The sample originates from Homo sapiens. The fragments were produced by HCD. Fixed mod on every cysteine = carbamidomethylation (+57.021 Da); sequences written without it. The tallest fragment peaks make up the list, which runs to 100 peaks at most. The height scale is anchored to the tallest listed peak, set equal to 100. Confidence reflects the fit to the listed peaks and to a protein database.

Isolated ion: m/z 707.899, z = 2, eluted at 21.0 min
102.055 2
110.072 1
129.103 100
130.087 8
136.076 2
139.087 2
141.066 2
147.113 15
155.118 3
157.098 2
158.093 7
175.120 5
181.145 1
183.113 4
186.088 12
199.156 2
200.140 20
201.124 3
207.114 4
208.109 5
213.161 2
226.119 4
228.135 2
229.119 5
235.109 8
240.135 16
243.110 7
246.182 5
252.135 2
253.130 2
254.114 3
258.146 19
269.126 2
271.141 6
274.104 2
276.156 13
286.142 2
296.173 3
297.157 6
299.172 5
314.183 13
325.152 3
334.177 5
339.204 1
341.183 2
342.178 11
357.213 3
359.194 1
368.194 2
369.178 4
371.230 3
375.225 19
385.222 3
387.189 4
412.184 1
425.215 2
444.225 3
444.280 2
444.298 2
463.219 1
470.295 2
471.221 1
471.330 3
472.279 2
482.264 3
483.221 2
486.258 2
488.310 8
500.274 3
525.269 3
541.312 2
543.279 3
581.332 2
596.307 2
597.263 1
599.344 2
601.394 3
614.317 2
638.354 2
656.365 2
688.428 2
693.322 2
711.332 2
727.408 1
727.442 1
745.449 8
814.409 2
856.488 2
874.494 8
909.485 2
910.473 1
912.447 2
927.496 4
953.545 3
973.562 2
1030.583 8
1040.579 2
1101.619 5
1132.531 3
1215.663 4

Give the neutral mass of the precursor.
The expression (m/z − 1.00728) × 2 evaluates to 1413.783 Da.

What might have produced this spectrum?
AKNAGVEGSLIVEK
Match probability: 0.99

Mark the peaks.
y1-H2O	129.103
b2	200.140
y3	375.225
y2-H2O	258.146
y1	147.113
y2	276.156
b3	314.183
int(NAGV)	342.178
y8	874.494
y10	1030.583
y4	488.310
y1-NH3	130.087
y7	745.449
int(NAG)	243.110
b3-NH3	297.157
y11	1101.619
b2-NH3	183.113
y12	1215.663
b10	927.496
int(EGSL)	387.189
int(GSLI)	371.230
b4	385.222
y3-H2O	357.213
y5	601.394
b3-H2O	296.173
b11	1040.579
b6	541.312
immonium E	102.055
int(AGV)	228.135
y9	973.562
b9	814.409
int(GVE)	286.142
y8-H2O	856.488
b4-NH3	368.194
y4-H2O	470.295
b5-NH3	425.215
b10-H2O	909.485
int(EGS)	274.104
y6	688.428
b10-NH3	910.473
y7-H2O	727.442

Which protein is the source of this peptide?
60 kDa heat shock protein, mitochondrial (HSPD1, P10809), residues 480 to 493.